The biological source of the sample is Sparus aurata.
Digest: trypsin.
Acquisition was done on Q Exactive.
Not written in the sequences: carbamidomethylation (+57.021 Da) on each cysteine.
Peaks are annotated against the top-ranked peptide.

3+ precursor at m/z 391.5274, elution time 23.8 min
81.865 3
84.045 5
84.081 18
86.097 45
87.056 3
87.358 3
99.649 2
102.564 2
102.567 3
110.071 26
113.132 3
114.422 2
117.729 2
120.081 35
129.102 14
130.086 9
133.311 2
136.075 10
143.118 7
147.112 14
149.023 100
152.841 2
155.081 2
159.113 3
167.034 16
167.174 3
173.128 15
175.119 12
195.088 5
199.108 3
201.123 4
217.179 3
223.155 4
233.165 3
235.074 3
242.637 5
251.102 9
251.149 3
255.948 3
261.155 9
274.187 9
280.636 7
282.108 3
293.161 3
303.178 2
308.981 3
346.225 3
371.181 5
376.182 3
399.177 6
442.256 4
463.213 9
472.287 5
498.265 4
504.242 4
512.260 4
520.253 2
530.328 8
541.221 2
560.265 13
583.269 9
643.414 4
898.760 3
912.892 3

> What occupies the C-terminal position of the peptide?
That is lysine (K).

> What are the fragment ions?
86.097 is imm L/I; 120.081 is imm F; 110.071 is imm H; 84.081 is imm K-NH3; 129.102 is y(1)-H2O; 147.112 is y(1); 560.265 is y(6); 261.155 is y(3); 463.213 is y(5); 130.086 is y(1)-NH3; 280.636 is y(6)++; 399.177 is b(4); 371.181 is a(4); 195.088 is b(2); 512.260 is b(5); 376.182 is y(4)

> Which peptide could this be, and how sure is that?
GHGFITPSDGGK
Match confidence: near certain, 99%

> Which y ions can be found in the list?
y1, y3, y4, y5 and y6.

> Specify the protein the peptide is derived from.
Calcium regulated heat stable protein 1 (carhsp1, A0A671XST8), residues 90 to 101.